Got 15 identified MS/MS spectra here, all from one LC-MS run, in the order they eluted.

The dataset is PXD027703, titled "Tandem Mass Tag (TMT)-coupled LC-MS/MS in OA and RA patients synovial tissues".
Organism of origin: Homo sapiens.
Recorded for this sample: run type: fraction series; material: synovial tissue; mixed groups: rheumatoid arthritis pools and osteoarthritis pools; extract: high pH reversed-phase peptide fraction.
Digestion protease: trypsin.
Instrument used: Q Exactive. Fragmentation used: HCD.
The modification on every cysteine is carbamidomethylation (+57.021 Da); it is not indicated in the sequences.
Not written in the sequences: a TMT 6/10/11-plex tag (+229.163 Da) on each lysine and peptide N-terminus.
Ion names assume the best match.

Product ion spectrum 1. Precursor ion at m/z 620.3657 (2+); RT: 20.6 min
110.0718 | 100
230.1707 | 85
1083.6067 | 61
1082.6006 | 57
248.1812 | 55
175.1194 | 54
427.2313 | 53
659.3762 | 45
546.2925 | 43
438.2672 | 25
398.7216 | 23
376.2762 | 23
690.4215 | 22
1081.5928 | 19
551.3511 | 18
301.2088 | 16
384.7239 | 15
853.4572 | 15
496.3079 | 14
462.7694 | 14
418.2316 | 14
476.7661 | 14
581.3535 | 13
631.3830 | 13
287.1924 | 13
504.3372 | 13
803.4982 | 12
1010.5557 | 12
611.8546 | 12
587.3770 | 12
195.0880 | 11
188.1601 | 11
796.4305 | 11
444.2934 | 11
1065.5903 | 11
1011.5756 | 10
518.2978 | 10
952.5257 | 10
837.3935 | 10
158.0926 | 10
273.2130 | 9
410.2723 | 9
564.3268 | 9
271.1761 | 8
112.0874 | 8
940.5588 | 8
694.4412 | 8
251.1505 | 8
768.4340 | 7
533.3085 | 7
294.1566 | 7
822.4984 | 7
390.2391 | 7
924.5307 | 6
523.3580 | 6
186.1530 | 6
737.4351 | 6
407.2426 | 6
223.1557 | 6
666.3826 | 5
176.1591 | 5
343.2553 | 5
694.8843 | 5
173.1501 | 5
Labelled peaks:
175.1194 y1 +R
444.2934 y4 +GVL
581.3535 y5 +H
694.4412 y6 +L
822.4984 y7 +Q
287.1924 b1 +G
418.2316 b2 +M
546.2925 b3 +Q
659.3762 b4 +L
796.4305 b5 +H
398.7216 b5++
853.4572 b6 +G
427.2313 b6++
952.5257 b7 +V
476.7661 b7++
533.3085 b8++ +L
158.0926 y1-NH3
271.1761 y2-NH3
564.3268 y5-NH3
390.2391 a2
518.2978 a3
631.3830 a4
924.5307 a7
611.8546 prec-NH3++
195.0880 internal HG
223.1557 internal LH-CO
251.1505 internal LH
294.1566 internal HGV
407.2426 internal LHGV
110.0718 imm(H)
112.0874 imm(R-NH3)
230.1707 intact tag
Matches:
  GMQLHGVLR	99%

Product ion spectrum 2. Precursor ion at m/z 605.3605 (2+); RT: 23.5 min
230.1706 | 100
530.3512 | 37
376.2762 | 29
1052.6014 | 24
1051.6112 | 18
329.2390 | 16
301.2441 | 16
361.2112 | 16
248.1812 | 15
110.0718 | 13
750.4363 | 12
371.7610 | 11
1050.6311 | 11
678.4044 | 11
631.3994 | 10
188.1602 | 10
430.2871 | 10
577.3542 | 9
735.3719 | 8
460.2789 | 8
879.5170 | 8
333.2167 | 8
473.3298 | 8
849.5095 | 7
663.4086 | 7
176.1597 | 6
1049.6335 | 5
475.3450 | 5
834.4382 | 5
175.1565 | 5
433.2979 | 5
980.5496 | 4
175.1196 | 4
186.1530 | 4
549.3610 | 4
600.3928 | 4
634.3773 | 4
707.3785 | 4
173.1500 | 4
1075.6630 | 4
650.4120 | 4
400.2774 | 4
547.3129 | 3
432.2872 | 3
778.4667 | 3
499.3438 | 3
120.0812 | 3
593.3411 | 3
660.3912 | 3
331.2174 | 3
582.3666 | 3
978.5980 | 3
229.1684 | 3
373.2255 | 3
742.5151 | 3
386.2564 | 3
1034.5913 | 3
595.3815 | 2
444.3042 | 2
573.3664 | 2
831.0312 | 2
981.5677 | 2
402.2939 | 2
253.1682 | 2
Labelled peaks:
376.2762 y1 +K
475.3450 y2 +V
663.4086 y4 +GM
750.4363 y5 +S
849.5095 y6 +V
361.2112 b1 +M
460.2789 b2 +V
547.3129 b3 +S
735.3719 b5 +GM
834.4382 b6 +V
333.2167 a1
432.2872 a2
707.3785 a5
230.1706 intact tag
Matches:
  MVSGMVK	98%

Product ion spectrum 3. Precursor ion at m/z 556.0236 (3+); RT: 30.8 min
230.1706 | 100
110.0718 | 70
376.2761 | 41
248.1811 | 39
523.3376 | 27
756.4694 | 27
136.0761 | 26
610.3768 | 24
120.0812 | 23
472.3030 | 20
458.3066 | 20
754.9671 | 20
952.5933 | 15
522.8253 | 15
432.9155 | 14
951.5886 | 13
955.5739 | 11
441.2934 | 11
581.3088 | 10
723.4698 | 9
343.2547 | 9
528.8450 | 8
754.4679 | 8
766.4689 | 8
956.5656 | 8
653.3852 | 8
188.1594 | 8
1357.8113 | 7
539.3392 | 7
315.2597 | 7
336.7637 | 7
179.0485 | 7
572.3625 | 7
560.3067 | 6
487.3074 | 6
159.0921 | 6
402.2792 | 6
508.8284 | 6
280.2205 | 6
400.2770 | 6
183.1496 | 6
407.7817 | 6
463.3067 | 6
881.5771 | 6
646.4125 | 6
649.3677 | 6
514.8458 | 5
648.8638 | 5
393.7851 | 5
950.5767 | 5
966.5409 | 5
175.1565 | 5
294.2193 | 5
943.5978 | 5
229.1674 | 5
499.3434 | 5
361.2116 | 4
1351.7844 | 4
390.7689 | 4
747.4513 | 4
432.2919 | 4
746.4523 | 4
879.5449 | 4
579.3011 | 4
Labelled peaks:
376.2761 y1 +K
610.3768 y3 +SF
966.5409 y6 +NEL
294.2193 b1++ +K
407.7817 b3++ +LN
943.5978 b4 +E
472.3030 b4++
528.8450 b5++ +L
572.3625 b6++ +S
120.0812 imm(F)
230.1706 intact tag
Matches:
  KLNELSFK	99%

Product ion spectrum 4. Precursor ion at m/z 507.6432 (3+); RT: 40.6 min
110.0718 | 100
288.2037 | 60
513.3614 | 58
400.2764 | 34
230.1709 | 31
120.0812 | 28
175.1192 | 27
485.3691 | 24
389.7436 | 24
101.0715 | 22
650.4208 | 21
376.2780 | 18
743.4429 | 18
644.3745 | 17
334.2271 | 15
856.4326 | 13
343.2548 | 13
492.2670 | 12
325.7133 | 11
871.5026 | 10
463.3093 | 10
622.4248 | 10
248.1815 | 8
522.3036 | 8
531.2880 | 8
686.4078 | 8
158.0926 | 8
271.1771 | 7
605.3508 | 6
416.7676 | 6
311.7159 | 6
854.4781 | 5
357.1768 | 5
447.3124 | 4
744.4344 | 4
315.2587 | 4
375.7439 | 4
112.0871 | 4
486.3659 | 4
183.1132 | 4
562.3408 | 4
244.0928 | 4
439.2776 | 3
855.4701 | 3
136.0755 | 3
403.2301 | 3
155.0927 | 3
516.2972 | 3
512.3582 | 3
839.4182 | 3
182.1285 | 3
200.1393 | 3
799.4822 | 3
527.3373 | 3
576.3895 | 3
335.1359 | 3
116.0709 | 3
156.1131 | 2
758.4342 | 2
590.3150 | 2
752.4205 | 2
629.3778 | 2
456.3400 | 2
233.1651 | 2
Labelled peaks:
175.1192 y1 +R
288.2037 y2 +L
403.2301 y3 +D
531.2880 y4 +Q
644.3745 y5 +L
743.4429 y6 +V
871.5026 y7 +Q
343.2548 b1 +L
400.2764 b2 +G
513.3614 b3 +L
650.4208 b4 +H
325.7133 b4++
389.7436 b5++ +Q
439.2776 b6++ +V
158.0926 y1-NH3
271.1771 y2-NH3
854.4781 y7-NH3
315.2587 a1
485.3691 a3
622.4248 a4
244.0928 internal QD
357.1768 internal LQD
101.0715 imm(Q)
110.0718 imm(H)
112.0871 imm(R-NH3)
230.1709 intact tag
Matches:
  LGLHQVLQDLR	99%

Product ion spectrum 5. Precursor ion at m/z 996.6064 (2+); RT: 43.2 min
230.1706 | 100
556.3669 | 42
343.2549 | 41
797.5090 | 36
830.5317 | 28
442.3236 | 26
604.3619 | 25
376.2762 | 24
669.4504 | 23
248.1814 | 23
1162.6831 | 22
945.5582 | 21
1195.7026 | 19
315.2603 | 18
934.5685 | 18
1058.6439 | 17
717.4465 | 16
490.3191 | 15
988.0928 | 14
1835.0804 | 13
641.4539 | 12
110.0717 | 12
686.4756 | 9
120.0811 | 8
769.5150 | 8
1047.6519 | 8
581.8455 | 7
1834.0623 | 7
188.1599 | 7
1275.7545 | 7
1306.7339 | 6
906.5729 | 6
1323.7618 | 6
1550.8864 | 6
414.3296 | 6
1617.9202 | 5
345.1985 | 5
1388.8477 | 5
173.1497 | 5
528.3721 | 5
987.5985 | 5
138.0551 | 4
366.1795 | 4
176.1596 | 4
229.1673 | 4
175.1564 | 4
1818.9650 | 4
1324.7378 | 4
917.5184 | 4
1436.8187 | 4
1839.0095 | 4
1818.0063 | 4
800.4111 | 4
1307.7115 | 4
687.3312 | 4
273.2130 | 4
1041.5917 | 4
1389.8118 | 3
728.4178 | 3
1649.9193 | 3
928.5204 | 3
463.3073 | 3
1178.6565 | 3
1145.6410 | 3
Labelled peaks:
376.2762 y1 +K
490.3191 y2 +N
604.3619 y3 +N
717.4465 y4 +L
830.5317 y5 +L
945.5582 y6 +D
1058.6439 y7 +L
1195.7026 y8 +H
1323.7618 y9 +Q
1550.8864 y11 +NL
343.2549 b1 +L
442.3236 b2 +V
556.3669 b3 +N
669.4504 b4 +L
797.5090 b5 +Q
934.5685 b6 +H
1047.6519 b7 +L
1162.6831 b8 +D
581.8455 b8++
1275.7545 b9 +L
1388.8477 b10 +L
1306.7339 y9-NH3
315.2603 a1
414.3296 a2
528.3721 a3
641.4539 a4
769.5150 a5
906.5729 a6
987.5985 prec-H2O++
988.0928 prec-NH3++
366.1795 internal HLD
110.0717 imm(H)
230.1706 intact tag
Matches:
  LVNLQHLDLLNNK	99%

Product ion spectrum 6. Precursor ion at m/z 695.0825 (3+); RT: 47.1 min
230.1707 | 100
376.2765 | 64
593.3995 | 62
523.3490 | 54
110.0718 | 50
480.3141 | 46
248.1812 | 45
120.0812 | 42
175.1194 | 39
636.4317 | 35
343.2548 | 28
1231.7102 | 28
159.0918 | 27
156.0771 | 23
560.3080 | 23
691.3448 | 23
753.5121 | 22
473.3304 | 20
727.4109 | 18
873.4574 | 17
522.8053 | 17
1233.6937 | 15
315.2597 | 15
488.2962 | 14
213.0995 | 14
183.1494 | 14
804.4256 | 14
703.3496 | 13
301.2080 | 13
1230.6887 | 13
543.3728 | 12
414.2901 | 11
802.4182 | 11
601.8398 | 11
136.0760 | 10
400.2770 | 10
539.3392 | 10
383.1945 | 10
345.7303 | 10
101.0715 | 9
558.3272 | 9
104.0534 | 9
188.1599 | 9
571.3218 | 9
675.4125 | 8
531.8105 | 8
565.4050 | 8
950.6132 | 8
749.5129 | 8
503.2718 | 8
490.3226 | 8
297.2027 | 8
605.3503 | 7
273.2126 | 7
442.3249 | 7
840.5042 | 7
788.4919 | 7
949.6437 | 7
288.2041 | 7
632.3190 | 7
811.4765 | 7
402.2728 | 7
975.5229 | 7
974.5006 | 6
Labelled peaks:
376.2765 y1 +K
523.3490 y2 +F
636.4317 y3 +L
749.5129 y4 +L
343.2548 b1 +L
480.3141 b2 +H
593.3995 b3 +L
297.2027 b3++
345.7303 b4++ +P
402.2728 b5++ +I
488.2962 b7++ +GD
531.8105 b8++ +S
522.8053 b8-H2O++
558.3272 b9-H2O++
601.8398 b10-H2O++
315.2597 a1
565.4050 a3
383.1945 internal PIGD
110.0718 imm(H)
120.0812 imm(F)
230.1707 intact tag
Matches:
  LHLPIGDSASNLLFK	99%

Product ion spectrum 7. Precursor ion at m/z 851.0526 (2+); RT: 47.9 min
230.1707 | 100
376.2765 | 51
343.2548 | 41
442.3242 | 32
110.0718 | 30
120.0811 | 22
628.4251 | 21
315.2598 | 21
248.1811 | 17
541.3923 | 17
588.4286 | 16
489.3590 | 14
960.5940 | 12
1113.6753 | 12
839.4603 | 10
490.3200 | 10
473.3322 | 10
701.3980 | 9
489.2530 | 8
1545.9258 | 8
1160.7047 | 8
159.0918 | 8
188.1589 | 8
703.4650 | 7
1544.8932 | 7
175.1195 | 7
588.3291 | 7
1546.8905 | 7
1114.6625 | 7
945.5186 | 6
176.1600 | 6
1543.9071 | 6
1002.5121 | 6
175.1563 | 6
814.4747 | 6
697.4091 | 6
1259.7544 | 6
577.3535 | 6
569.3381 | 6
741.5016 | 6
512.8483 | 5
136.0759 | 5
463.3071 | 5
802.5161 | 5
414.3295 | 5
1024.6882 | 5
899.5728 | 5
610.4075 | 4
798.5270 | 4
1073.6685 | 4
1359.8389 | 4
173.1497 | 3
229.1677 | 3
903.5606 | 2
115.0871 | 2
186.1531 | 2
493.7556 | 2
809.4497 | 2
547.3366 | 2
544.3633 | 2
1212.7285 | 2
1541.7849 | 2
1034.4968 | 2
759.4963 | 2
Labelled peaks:
376.2765 y1 +K
489.3590 y2 +L
588.4286 y3 +V
703.4650 y4 +D
802.5161 y5 +V
903.5606 y6 +T
960.5940 y7 +G
1073.6685 y8 +L
1160.7047 y9 +S
1259.7544 y10 +V
343.2548 b1 +L
442.3242 b2 +V
541.3923 b3 +V
628.4251 b4 +S
741.5016 b5 +L
798.5270 b6 +G
899.5728 b7 +T
1113.6753 b9 +VD
1212.7285 b10 +V
610.4075 b4-H2O
315.2598 a1
414.3295 a2
230.1707 intact tag
Matches:
  LVVSLGTVDVLK	99%

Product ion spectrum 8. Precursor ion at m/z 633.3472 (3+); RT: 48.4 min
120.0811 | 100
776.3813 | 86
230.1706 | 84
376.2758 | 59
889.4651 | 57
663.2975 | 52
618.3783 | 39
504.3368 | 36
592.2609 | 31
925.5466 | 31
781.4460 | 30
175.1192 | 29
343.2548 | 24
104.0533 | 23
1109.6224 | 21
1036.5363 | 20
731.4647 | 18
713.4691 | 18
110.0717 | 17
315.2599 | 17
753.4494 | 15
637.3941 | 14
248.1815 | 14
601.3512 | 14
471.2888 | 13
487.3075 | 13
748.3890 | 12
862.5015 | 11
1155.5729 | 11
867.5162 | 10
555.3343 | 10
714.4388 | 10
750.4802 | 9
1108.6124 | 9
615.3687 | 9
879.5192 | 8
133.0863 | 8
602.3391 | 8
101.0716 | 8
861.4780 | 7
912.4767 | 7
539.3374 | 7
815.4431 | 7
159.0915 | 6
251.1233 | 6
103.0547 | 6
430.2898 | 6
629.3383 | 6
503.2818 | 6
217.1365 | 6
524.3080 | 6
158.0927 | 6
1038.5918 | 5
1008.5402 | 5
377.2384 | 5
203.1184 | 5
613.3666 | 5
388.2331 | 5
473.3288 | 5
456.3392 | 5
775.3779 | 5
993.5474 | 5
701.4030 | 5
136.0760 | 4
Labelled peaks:
376.2758 y1 +K
504.3368 y2 +Q
618.3783 y3 +N
731.4647 y4 +L
862.5015 y5 +M
592.2609 b3 +SCD
663.2975 b4 +A
776.3813 b5 +L
889.4651 b6 +L
1036.5363 b7 +F
487.3075 y2-NH3
601.3512 y3-NH3
714.4388 y4-NH3
748.3890 a5
1008.5402 a7
101.0716 imm(Q)
104.0533 imm(M)
120.0811 imm(F)
230.1706 intact tag
Matches:
  SCDALLFMLNQK	99%

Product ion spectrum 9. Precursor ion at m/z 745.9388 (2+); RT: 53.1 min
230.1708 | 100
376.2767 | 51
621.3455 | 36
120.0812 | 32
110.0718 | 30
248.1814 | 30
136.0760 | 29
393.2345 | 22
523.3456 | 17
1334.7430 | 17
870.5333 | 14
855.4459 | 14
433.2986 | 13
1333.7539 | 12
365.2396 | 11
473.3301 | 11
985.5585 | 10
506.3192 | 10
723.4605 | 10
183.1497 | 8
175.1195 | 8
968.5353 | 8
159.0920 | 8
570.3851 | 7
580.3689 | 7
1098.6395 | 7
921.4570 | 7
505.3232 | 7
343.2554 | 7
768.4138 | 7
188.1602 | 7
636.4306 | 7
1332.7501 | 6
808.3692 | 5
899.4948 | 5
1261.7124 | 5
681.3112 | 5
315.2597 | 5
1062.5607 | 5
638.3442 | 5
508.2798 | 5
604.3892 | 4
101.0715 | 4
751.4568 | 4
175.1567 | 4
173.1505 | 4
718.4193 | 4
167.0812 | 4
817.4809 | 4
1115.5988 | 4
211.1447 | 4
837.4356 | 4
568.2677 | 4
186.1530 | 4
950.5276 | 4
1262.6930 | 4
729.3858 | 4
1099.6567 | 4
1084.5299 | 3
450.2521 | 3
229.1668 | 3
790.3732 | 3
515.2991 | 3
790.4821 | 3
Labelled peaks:
376.2767 y1 +K
523.3456 y2 +F
636.4306 y3 +L
723.4605 y4 +S
870.5333 y5 +F
985.5585 y6 +D
1098.6395 y7 +L
393.2345 b1 +Y
506.3192 b2 +L
621.3455 b3 +D
768.4138 b4 +F
855.4459 b5 +S
968.5353 b6 +L
1115.5988 b7 +F
837.4356 b5-H2O
950.5276 b6-H2O
365.2396 a1
120.0812 imm(F)
136.0760 imm(Y)
230.1708 intact tag
Matches:
  YLDFSLFK	99%

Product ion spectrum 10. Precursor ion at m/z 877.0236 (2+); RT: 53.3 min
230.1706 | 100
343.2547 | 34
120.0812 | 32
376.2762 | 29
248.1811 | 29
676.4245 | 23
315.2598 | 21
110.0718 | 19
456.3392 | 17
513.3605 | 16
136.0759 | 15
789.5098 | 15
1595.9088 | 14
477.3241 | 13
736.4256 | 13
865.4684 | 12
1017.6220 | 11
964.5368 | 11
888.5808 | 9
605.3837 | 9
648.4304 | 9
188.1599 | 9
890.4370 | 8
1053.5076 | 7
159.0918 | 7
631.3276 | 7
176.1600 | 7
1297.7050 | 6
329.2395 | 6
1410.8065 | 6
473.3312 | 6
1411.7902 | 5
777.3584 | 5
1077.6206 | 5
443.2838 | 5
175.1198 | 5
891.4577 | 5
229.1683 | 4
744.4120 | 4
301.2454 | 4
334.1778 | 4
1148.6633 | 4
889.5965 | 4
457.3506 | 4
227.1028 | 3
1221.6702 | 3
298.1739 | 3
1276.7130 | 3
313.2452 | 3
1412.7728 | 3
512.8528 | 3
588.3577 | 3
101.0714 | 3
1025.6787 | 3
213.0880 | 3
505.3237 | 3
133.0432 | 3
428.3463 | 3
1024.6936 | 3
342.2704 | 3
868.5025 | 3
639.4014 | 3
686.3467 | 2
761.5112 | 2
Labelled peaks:
376.2762 y1 +K
477.3241 y2 +T
605.3837 y3 +Q
736.4256 y4 +M
865.4684 y5 +E
964.5368 y6 +V
1077.6206 y7 +I
1297.7050 y9 +GY
343.2547 b1 +I
456.3392 b2 +L
513.3605 b3 +G
676.4245 b4 +Y
789.5098 b5 +I
888.5808 b6 +V
1017.6220 b7 +E
1148.6633 b8 +M
1276.7130 b9 +Q
588.3577 y3-NH3
315.2598 a1
428.3463 a2
648.4304 a4
761.5112 a5
868.5025 prec-NH3++
334.1778 internal LGY
101.0714 imm(Q)
136.0759 imm(Y)
230.1706 intact tag
Matches:
  ILGYIVEMQTK	99%

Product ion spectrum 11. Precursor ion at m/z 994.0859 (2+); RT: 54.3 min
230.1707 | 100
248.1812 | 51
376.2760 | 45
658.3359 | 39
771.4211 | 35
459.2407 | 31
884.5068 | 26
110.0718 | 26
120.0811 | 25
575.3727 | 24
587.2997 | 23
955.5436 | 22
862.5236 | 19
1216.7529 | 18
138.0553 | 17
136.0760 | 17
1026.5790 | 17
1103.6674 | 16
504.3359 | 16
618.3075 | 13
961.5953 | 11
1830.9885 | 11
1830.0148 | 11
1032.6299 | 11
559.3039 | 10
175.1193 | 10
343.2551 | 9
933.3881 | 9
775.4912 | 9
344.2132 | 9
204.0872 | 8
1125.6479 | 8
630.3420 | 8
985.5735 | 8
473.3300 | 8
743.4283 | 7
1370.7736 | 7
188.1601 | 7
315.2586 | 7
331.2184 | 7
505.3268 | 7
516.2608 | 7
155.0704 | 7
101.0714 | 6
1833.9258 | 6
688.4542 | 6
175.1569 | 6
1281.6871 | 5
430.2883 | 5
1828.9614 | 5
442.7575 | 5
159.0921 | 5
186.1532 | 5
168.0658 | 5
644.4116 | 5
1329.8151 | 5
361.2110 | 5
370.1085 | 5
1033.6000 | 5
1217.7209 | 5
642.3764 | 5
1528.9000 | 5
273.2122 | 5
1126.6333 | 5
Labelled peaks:
376.2760 y1 +K
504.3359 y2 +Q
575.3727 y3 +A
688.4542 y4 +I
775.4912 y5 +S
862.5236 y6 +S
961.5953 y7 +V
1032.6299 y8 +A
1103.6674 y9 +A
1216.7529 y10 +L
344.2132 b1 +N
459.2407 b2 +D
516.2608 b3 +G
587.2997 b4 +A
658.3359 b5 +A
771.4211 b6 +I
884.5068 b7 +L
955.5436 b8 +A
1026.5790 b9 +A
1125.6479 b10 +V
559.3039 a4
630.3420 a5
743.4283 a6
985.5735 prec-NH3++
101.0714 imm(Q)
230.1707 intact tag
Matches:
  NDGAAILAAVSSIAQK	99%

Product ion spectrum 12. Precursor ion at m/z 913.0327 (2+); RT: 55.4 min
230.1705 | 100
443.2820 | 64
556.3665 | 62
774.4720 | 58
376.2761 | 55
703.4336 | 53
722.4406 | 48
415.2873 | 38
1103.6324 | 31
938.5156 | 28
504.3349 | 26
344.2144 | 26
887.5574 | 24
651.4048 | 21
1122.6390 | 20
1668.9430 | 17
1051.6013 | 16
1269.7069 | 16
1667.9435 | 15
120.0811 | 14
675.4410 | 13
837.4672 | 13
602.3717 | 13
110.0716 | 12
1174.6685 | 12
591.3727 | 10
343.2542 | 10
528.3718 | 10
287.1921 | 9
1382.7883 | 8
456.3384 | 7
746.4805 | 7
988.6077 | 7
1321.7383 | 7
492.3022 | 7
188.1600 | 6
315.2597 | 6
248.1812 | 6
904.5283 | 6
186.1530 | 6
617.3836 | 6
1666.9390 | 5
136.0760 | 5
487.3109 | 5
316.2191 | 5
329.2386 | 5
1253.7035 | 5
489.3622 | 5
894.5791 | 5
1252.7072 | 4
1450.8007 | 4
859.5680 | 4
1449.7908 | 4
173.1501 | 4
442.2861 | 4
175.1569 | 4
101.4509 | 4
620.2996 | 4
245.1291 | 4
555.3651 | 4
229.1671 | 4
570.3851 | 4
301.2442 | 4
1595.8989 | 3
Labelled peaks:
376.2761 y1 +K
504.3349 y2 +Q
651.4048 y3 +F
722.4406 y4 +A
837.4672 y5 +D
938.5156 y6 +T
1051.6013 y7 +I
1122.6390 y8 +A
1269.7069 y9 +F
1382.7883 y10 +L
287.1921 b1 +G
344.2144 b2 +G
443.2820 b3 +V
556.3665 b4 +L
703.4336 b5 +F
774.4720 b6 +A
887.5574 b7 +I
988.6077 b8 +T
1103.6324 b9 +D
1174.6685 b10 +A
1321.7383 b11 +F
1449.7908 b12 +Q
487.3109 y2-NH3
316.2191 a2
415.2873 a3
528.3718 a4
675.4410 a5
746.4805 a6
904.5283 prec-NH3++
120.0811 imm(F)
230.1705 intact tag
1450.8007 b12 13C
Matches:
  GGVLFAITDAFQK	99%

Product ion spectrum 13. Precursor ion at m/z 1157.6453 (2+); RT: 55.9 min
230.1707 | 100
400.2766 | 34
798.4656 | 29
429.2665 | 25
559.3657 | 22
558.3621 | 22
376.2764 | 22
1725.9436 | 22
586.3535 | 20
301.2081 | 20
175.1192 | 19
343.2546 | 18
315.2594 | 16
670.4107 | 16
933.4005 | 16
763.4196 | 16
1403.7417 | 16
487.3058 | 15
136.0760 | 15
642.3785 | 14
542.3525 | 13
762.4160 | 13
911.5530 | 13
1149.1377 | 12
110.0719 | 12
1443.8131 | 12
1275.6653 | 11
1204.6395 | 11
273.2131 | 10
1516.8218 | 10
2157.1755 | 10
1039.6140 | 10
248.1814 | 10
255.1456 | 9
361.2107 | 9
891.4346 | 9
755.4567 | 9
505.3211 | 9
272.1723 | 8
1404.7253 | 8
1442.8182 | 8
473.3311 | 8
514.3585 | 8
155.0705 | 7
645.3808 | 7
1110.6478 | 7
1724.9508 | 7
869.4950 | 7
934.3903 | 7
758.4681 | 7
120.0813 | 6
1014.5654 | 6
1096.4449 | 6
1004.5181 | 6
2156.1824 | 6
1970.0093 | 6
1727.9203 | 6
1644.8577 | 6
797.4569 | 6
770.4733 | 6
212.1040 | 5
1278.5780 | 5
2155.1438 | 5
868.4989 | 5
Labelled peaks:
175.1192 y1 +R
487.3058 y4 +QAL
891.4346 y8
1004.5181 y9 +L
1204.6395 y11 +SL
1275.6653 y12 +A
1403.7417 y13 +Q
1516.8218 y14 +I
1644.8577 y15 +Q
301.2081 b1 +A
429.2665 b2 +Q
542.3525 b3 +L
670.4107 b4 +Q
798.4656 b5 +Q
911.5530 b6 +I
1039.6140 b7 +Q
1110.6478 b8 +A
273.2131 a1
514.3585 a3
770.4733 a5
1149.1377 prec-NH3++
230.1707 intact tag
Matches:
  AQLQQIQASLLGSMEQALR	99%

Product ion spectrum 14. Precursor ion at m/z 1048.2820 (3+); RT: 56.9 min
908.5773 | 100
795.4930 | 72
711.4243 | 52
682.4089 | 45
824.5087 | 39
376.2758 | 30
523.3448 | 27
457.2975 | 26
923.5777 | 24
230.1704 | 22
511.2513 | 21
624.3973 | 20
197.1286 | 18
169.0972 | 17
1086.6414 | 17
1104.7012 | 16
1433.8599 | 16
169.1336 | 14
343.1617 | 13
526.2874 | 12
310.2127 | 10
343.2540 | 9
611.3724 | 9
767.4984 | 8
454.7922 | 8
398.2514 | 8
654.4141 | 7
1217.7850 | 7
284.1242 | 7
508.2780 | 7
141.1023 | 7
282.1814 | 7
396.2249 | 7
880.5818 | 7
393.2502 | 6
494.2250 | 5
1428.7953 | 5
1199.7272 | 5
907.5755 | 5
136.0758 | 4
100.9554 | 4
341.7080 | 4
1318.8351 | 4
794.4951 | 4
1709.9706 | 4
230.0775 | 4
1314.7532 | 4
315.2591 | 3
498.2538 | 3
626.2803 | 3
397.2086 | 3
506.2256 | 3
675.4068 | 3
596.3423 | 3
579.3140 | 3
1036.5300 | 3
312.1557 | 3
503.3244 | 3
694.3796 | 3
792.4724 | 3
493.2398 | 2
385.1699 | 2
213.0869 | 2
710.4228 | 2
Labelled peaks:
376.2758 y1 +K
523.3448 y2 +F
624.3973 y3 +T
711.4243 y4 +S
824.5087 y5 +I
923.5777 y6 +V
1086.6414 y7 +Y
1199.7272 y8 +L
1314.7532 y9 +D
1428.7953 y10 +N
1709.9706 y13 +PAL
343.2540 b1 +L
457.2975 b2 +N
611.3724 b4 +PG
682.4089 b5 +A
795.4930 b6 +L
908.5773 b7 +L
1104.7012 b9 +PV
1217.7850 b10 +L
1318.8351 b11 +T
1433.8599 b12 +D
315.2591 a1
654.4141 a5
767.4984 a6
880.5818 a7
141.1023 internal PA-CO
169.0972 internal PA
169.1336 internal PV-CO
197.1286 internal PV
213.0869 internal DP
230.0775 internal ND
282.1814 internal PAL
284.1242 internal DPA
310.2127 internal LPV
343.1617 internal LND
385.1699 internal TDPA
396.2249 internal PALN
397.2086 internal DPAL
506.2256 internal NDLY
511.2513 internal PALND
526.2874 internal PVLTD
136.0758 imm(Y)
230.1704 intact tag
Matches:
  LNPGALLPVLTDPALNDLYVISTFK	99%

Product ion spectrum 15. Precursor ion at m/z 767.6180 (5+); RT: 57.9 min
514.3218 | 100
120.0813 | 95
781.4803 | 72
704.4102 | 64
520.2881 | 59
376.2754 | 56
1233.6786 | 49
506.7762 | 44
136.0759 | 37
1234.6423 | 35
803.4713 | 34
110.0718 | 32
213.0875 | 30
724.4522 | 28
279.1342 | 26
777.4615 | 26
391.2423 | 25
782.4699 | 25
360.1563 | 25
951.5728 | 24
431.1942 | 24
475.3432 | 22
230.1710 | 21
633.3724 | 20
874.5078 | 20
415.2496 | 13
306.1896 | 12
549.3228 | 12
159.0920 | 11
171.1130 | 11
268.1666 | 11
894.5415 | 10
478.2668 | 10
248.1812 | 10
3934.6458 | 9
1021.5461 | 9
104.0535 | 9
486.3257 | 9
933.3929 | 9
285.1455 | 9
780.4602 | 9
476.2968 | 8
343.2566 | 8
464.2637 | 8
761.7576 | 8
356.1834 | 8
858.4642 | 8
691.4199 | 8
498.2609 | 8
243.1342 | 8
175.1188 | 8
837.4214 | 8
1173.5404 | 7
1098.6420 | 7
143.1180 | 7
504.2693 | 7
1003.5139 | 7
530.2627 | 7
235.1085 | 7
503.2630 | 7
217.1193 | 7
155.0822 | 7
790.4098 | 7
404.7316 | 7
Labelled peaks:
175.1188 y1 +R
520.2881 y4 +PTF
633.3724 y5 +I
704.4102 y6 +A
803.4713 y7 +V
874.5078 y8 +A
1233.6786 y11 +PDF
415.2496 b3 +GGA
514.3218 b4 +V
724.4522 b6 +PI
781.4803 b7 +G
951.5728 b9 +IG
503.2630 y4-NH3
486.3257 a4
143.1180 internal AV-CO
171.1130 internal AV
213.0875 internal PD
235.1085 internal SF
268.1666 internal AVP
360.1563 internal PDF
431.1942 internal PDFA
530.2627 internal PDFAV
104.0535 imm(M)
120.0813 imm(F)
230.1710 intact tag
Matches:
  GGAVPIGIGIGNADITEM(ox)QTISFIPDFAVAIPTFR	90%